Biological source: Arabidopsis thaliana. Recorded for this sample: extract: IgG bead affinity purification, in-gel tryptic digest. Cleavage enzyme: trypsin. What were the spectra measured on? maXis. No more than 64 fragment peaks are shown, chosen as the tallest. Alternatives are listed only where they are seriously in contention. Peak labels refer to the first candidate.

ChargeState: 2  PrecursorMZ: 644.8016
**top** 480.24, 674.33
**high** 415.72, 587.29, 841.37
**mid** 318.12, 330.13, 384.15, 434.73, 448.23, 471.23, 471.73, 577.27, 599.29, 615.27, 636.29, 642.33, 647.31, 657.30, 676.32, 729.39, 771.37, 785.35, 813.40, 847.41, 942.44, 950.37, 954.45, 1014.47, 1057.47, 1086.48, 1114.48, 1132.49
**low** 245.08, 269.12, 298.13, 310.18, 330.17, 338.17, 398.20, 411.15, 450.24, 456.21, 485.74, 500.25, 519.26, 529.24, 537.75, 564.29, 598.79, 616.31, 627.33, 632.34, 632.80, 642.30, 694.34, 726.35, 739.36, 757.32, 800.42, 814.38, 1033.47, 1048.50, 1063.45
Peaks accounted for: 448.23: y3 +LC[+57.0215]R, 577.27: y4 +E, 674.33: y5 +P, 415.72: y6(2+) +R, 480.24: y7(2+) +E, 537.75: y8(2+) +D, 587.29: y9(2+) +V, 330.13: b3 +DVD, 615.27: b5 +ER, 841.37: b7 +PE, 954.45: b8 +L, 1114.48: b9 +C[+57.0215], 318.12: y2-17, 657.30: y5-17, 813.40: y6-17, 942.44: y7-17, 471.23: y7-18(2+), 471.73: y7-17(2+), 1057.47: y8-17, 529.24: y8-17(2+), 1086.48: a9, 636.29: p-17(2+), 245.08: internal-DE
Rank 1: DVDERPELC[+57.0215]R, very strong, 99%
Error: +0.7 ppm
Bond coverage: 9 of 9
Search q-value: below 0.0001
Precursor neutral mass: 1287.589 Da
Residues the ladder does not order: none